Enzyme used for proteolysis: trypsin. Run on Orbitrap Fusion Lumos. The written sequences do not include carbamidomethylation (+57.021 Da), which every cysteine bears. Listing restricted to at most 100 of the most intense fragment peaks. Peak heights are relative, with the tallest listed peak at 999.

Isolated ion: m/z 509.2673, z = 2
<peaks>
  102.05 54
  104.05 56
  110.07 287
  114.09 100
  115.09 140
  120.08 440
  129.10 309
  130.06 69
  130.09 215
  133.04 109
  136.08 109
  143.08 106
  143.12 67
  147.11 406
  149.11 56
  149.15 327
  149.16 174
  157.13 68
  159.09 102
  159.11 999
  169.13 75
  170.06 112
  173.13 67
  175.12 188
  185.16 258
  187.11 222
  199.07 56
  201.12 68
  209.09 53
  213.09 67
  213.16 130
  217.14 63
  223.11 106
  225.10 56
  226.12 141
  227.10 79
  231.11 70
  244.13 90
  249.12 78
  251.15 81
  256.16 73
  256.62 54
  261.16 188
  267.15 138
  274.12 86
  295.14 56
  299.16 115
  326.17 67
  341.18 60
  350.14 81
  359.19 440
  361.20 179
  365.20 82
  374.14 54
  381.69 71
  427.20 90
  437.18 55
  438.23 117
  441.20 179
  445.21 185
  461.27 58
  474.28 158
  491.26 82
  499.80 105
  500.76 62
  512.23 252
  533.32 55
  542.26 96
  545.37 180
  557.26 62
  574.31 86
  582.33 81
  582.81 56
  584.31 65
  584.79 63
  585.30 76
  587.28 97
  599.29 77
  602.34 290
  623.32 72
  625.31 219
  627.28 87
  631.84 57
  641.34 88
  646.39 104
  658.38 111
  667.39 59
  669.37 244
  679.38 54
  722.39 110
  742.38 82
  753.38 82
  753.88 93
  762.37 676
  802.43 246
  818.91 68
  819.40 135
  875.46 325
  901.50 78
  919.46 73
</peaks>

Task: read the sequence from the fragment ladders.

Neutral mass 1016.520 Da (precursor m/z 509.2673, 2+).

The y ladder begins at 19.018 (water plus a proton) and is read from the C-terminus:
y1 175.12: +156.10 = R
y2 361.20: +186.08 = W
y3 474.28: +113.08 = L/I
y4 602.34: +128.06 = Q
y5 762.37: +160.03 = C(+57.02)
y6 875.46: +113.09 = L/I
What remains between the final y ion and the whole peptide (MH+)? 142.07 = a gap consistent with A + A

From the N-terminus, the b series, with one proton (1.007) as its origin:
b2 143.08: +142.07 = a gap consistent with A + A
b3 256.16: +113.08 = L/I

The steps fix [142.07]LCQLWR, where a mass stands for residues that they leave open. L stands for leucine or isoleucine, which have the same mass.

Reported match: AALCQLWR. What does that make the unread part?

142.07 Da is AA, whose residues add up to 142.074.
The peptide's calculated mass is 1016.523 Da.

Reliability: 99%
Peak annotations:
- a2, 115.09
- imm. C(cam), 133.04
- b2, 143.08
- imm. W, 159.09
- y1, 175.12
- b3, 256.16
- y2, 361.20
- y5++, 381.69
- y6++, 438.23
- y3, 474.28
- precursor-NH3++, 500.76
- y4, 602.34
- y5, 762.37
- y6, 875.46